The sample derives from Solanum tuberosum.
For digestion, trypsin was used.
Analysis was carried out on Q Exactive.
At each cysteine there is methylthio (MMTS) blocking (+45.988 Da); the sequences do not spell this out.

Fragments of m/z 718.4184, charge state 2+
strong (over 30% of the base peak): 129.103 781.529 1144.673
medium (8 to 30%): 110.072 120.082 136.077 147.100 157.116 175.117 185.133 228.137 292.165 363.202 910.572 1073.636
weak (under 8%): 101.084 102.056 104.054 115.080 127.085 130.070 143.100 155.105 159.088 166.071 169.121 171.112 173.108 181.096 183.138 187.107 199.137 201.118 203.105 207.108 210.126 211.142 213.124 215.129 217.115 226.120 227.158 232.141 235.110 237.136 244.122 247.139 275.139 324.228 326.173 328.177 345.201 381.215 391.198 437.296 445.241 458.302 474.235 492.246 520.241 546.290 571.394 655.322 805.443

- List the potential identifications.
  YKAYEPILLLGR [99%]

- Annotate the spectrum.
  102.056 Imm-E, 136.077 Imm-Y, 175.117 y1, 232.141 y2, 275.139 b2-NH3, 292.165 b2, 324.228 int. PIL, 363.202 b3, 492.246 int. KAYE, 571.394 y5, 781.529 y7, 910.572 y8, 1073.636 y9, 1144.673 y10

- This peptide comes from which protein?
  40S ribosomal protein S16 (KY290_021087, A0ABQ7V0K9), residues 50 to 61.

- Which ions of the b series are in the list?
  b2 and b3.

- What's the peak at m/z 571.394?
  What appears at m/z 571.394 is y5, namely the last 5 residues (LLLGR), charge 1+.

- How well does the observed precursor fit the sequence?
  The calculated value is m/z 718.4190, and the resulting error is -0.9 ppm.